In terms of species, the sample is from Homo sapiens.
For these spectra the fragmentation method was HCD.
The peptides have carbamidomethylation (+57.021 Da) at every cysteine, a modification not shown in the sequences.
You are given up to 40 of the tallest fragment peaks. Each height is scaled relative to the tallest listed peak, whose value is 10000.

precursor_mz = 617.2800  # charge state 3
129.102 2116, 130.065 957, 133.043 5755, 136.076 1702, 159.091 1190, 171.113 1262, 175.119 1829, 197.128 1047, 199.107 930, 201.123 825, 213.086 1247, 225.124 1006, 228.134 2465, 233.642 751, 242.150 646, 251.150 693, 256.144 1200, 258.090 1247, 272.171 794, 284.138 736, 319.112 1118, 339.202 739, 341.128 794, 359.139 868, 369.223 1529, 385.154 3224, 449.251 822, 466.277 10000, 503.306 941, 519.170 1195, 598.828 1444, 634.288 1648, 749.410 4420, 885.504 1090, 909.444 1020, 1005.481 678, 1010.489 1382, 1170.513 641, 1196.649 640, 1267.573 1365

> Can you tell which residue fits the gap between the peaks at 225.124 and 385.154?
Gap of 160.030 observed, consistent with residue mass 160.031 for cysteine (C) with carbamidomethylation.

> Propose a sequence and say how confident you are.
[-17.0265]-QLCPTPCTCPWPPPR
How sure: very high

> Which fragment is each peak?
175.119 [y1] | 272.171 [y2] | 369.223 [y3] | 466.277 [y4] | 233.642 [y4 2+] | 749.410 [y6] | 909.444 [y7] | 1010.489 [y8] | 1170.513 [y9] | 1267.573 [y10] | 634.288 [y10 2+] | 225.124 [b2] | 385.154 [b3] | 449.251 [y4-NH3] | 197.128 [a2] | 171.113 [internal-PT-CO] | 199.107 [internal-PT] | 256.144 [internal-PW-CO] | 258.090 [internal-CP] | 284.138 [internal-PW] | 341.128 [internal-CPT-H2O] | 359.139 [internal-CPT] | 519.170 [internal-PCTC] | 133.043 [imm. C(cam)] | 159.091 [imm. W]